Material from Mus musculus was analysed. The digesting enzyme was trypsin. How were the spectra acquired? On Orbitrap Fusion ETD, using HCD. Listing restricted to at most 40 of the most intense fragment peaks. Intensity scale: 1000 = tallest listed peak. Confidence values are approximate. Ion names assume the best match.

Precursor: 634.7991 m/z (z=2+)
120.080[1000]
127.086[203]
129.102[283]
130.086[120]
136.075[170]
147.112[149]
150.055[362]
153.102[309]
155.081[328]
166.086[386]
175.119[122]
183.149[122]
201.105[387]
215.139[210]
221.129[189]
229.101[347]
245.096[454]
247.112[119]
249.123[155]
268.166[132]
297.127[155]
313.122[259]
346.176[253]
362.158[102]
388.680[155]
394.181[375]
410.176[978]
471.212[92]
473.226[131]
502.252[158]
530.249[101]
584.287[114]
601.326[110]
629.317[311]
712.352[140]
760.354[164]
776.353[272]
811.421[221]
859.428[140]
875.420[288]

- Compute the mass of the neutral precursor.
  1267.584 Da. Working: subtract the proton mass 1.00728 from the m/z, then multiply by 2.

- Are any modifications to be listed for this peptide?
  Yes. On the peptide: methylthio (MMTS) blocking on C4 and oxidation on M7.

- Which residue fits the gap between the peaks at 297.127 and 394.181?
  Gap 97.054: proline (P), residue mass 97.053.

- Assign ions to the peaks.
  166.086: y1 | 297.127: y2 | 394.181: y3 | 155.081: b2 | 268.166: b3 | 530.249: b5 | 629.317: b6 | 776.353: b7 | 875.420: b8 | 712.352: b7-CH4SO | 811.421: b8-CH4SO | 127.086: a2 | 502.252: a5 | 601.326: a6 | 362.158: int. C(+45.99)LV | 473.226: int. PLC(+45.99)L | 120.080: Imm-F

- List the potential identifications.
  GPLC(+45.99)LVM(+15.99)VPMF 0.90; alternatively GPLC(+45.99)LVMVPM(+15.99)F 0.10
The fragments leave the site open.

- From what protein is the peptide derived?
  Lacrein (Gm1553, Q66VB7), residues 84 to 94.